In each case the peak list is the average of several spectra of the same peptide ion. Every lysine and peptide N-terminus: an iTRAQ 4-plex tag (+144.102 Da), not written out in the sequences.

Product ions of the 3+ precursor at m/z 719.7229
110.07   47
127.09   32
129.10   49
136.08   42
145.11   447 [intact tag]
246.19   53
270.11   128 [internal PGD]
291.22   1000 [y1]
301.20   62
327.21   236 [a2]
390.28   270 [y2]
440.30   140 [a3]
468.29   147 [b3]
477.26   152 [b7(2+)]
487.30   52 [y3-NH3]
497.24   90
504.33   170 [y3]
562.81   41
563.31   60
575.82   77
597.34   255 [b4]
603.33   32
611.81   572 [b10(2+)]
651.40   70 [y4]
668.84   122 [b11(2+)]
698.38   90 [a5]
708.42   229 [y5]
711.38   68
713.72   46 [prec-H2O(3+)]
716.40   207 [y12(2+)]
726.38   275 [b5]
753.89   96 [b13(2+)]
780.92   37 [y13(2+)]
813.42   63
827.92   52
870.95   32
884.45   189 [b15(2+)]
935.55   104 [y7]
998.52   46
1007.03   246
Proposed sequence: E[Glu->pyro-Glu]VLEEARPGDNIGFNVK
Confidence: 99%
Modifications: cyclisation to pyroglutamate on E1
Chemical formula: C90[13C]6H153N25[15N]2O29
Monoisotopic mass: 2156.1470 Da
Intensity explained: 82%
Bond coverage: 11 of 16

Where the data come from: Sample species: Plasmodium falciparum. The technique used to fragment the peptides was HCD.